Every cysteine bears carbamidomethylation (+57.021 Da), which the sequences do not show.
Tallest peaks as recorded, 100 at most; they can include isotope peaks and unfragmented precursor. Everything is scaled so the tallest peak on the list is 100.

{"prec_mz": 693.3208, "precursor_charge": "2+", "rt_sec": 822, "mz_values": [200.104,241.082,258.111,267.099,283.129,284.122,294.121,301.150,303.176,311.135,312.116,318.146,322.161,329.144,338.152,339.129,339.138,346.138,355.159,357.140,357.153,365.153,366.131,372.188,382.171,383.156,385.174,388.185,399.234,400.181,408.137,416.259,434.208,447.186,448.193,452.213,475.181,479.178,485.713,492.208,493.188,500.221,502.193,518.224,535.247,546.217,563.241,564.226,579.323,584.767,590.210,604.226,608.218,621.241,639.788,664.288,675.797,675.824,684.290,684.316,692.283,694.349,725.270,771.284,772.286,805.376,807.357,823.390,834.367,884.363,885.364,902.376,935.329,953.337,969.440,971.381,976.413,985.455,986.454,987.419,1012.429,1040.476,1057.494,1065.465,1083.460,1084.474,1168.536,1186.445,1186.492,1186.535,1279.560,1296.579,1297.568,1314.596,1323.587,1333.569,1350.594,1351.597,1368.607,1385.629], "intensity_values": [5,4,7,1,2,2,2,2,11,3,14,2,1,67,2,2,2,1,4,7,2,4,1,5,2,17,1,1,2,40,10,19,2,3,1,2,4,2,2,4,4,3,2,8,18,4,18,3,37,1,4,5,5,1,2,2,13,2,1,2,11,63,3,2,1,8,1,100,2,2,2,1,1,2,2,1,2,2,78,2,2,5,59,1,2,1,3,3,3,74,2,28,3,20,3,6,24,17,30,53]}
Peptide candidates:
1. AQEAYEDYLQR: near certain
Modified residues: none
Formula: C60H88N16O22
Theoretical neutral mass: 1384.6259 Da
Precursor mass error: +0.8 ppm
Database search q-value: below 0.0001
From protein: Tetratricopeptide TPR_2 repeat protein (Amuc_0610, B2UPH0)
Species: Akkermansia muciniphila
Order taken from the database: E6-D7, Q10-R11
Assigned peaks: 200.104 -> b_2, 301.150 -> a_3, 303.176 -> y_2, 311.135 -> b_3-H2O, 312.116 -> b_3-NH3, 329.144 -> b_3, 372.188 -> a_4, 382.171 -> b_4-H2O, 383.156 -> b_4-NH3, 399.234 -> y_3-NH3, 400.181 -> b_4, 408.137 -> int(YED), 416.259 -> y_3, 479.178 -> int(AYED), 492.208 -> int(QEAY), 493.188 -> int(EAYE), 535.247 -> a_5, 546.217 -> b_5-NH3, 563.241 -> b_5, 579.323 -> y_4, 584.767 -> y_9-H2O++, 684.316 -> precursor-H2O++, 805.376 -> y_6-H2O, 823.390 -> y_6, 986.454 -> y_7, 1040.476 -> y_8-NH3, 1057.494 -> y_8, 1083.460 -> b_9, 1168.536 -> y_9-H2O, 1186.535 -> y_9, 1296.579 -> y_10-H2O, 1314.596 -> y_10, 1385.629 -> precursor

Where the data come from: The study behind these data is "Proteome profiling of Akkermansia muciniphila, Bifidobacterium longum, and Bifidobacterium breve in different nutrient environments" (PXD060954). Species sampled: Akkermansia muciniphila ATCC BAA-835. Experimental condition: strain: ATCC BAA-835; treatment: monoculture; medium: BHI base medium; material: cell pellet; time: 24 h. Digestion was done with trypsin. The experiment used timsTOF Pro as its mass spectrometer.